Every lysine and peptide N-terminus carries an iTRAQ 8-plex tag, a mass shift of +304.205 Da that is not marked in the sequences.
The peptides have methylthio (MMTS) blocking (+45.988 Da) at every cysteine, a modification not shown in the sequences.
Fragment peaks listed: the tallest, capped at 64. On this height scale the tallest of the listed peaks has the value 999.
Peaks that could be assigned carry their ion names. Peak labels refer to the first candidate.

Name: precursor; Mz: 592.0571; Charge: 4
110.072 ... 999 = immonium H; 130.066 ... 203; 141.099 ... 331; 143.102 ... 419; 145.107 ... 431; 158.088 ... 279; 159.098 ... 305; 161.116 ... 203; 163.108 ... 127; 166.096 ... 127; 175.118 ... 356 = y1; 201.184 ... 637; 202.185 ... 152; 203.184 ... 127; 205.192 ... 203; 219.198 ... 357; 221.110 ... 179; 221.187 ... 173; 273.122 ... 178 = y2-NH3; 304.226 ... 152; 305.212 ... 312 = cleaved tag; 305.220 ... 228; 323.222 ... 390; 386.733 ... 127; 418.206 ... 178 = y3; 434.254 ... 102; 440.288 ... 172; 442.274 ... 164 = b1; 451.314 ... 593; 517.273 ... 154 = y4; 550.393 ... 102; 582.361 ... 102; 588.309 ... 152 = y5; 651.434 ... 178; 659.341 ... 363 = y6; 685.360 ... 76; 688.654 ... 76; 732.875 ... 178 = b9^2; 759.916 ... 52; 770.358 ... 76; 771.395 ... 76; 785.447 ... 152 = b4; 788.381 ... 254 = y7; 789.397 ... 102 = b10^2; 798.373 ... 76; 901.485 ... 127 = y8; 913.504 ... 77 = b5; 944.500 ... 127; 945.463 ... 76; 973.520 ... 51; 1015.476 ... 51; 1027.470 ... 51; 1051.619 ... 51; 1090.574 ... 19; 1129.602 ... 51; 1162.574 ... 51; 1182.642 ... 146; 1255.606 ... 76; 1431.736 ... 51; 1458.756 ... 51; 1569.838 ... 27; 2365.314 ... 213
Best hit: HTLEQHNWNIEAAVQDR (99%)
Elemental formula: C95[13C]7H157N32[15N]O32
Theoretical neutral mass: 2364.1878 Da
Error: +4.9 ppm
Intensity explained: 32%
From protein: FAS-associated factor 2 (FAF2, Q96CS3)
Species: Homo sapiens

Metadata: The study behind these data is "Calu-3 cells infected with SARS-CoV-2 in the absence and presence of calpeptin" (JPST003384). The sample under study is from Homo sapiens. Conditions of this sample: strain: Calu-3; material: cells. Proteolysis: trypsin. The mass spectrometer used for acquisition was TripleTOF 5600.